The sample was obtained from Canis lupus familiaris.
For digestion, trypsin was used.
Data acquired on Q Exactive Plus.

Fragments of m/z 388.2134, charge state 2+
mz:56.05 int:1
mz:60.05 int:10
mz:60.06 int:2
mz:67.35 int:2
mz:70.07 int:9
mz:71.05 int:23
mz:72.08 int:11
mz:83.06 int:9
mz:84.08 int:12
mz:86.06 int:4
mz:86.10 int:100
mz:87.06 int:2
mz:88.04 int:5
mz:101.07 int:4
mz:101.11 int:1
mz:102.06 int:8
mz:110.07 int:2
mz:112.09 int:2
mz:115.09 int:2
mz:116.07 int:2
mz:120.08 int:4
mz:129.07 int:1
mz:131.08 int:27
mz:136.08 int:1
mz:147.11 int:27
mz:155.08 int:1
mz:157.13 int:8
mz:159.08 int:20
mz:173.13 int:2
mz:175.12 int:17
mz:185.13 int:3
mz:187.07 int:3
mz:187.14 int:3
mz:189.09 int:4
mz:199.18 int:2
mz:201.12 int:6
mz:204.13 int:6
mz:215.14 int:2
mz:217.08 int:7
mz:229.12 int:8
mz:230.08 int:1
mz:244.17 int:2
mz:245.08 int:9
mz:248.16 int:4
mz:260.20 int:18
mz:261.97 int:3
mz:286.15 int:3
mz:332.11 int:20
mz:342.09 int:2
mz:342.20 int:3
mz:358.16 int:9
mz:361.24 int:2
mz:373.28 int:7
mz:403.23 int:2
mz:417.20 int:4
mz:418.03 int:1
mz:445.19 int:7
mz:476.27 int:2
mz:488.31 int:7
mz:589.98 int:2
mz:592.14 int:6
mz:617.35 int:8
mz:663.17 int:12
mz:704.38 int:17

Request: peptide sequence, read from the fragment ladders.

The precursor appears at m/z 388.2134 with charge 2+; its neutral mass is 774.412 Da.

We read the y series from the C-terminus, starting from water plus a proton (19.018):
y1 147.11: +128.09 = K
y2 260.20: +113.09 = L/I
y3 373.28: +113.08 = L/I
y4 488.31: +115.03 = D
y5 617.35: +129.04 = E
y6 704.38: +87.03 = S
Gap between the last y ion and the whole peptide (MH+): 71.04 = A

With a calculated mass of 774.412 Da, ASEDLLK is the matched peptide. These steps cannot tell L from I.

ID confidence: very high
Peaks accounted for:
147.11 → y1
260.20 → y2
373.28 → y3
488.31 → y4
617.35 → y5
704.38 → y6
159.08 → b2
131.08 → a2
189.09 → internal SE-CO
201.12 → internal DL-CO
217.08 → internal SE
229.12 → internal DL
245.08 → internal ED
332.11 → internal SED
342.20 → internal DLL
358.16 → internal EDL
445.19 → internal SEDL
60.05 → imm S
84.08 → imm K-NH3
86.10 → imm L/I
88.04 → imm D
101.11 → imm K
102.06 → imm E